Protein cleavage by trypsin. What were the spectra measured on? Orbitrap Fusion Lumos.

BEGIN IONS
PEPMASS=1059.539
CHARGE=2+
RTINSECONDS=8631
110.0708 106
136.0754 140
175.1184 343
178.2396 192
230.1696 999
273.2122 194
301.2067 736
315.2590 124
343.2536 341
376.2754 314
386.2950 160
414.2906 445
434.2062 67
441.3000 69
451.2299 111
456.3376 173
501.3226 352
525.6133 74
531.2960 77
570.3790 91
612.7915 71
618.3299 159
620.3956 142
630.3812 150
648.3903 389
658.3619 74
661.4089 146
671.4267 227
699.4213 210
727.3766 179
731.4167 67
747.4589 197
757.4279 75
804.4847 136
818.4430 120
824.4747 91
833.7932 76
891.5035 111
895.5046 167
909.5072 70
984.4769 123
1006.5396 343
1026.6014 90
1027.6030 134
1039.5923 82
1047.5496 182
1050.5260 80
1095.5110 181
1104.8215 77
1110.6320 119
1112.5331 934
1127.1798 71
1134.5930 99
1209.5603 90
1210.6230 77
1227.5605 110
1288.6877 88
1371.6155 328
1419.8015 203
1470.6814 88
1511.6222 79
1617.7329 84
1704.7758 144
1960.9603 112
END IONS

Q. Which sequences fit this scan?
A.
1. [+229.1629]-AISFVGSN[+0.9840]QAGEYIFER [99%]

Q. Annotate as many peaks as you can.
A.
| m/z | ion |
|---|---|
| 136.0754 | immonium Y |
| 175.1184 | y1 |
| 230.1696 | tag ion |
| 273.2122 | a1 |
| 301.2067 | b1 |
| 386.2950 | a2 |
| 414.2906 | b2 |
| 434.2062 | y3-NH3 |
| 451.2299 | y3 |
| 501.3226 | b3 |
| 620.3956 | a4 |
| 630.3812 | b4-H2O |
| 648.3903 | b4 |
| 727.3766 | y5 |
| 747.4589 | b5 |
| 804.4847 | b6 |
| 891.5035 | b7 |
| 984.4769 | y8 |
| 1006.5396 | b8 |
| 1050.5260 | precursor-H2O²⁺ |
| 1095.5110 | y9-NH3 |
| 1112.5331 | y9 |
| 1134.5930 | b9 |
| 1209.5603 | y10-H2O |
| 1227.5605 | y10 |
| 1371.6155 | y12 |
| 1470.6814 | y13 |
| 1704.7758 | y15 |

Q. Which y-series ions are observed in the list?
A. y1, y3, y5, y8, y9, y10, y12, y13 and y15.

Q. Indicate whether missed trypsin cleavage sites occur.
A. No missed cleavages.

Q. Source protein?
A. methylmalonate-semialdehyde dehydrogenase (CoA acylating) (ALDH6A1, A0ABI8AAA9), residues 291 to 307.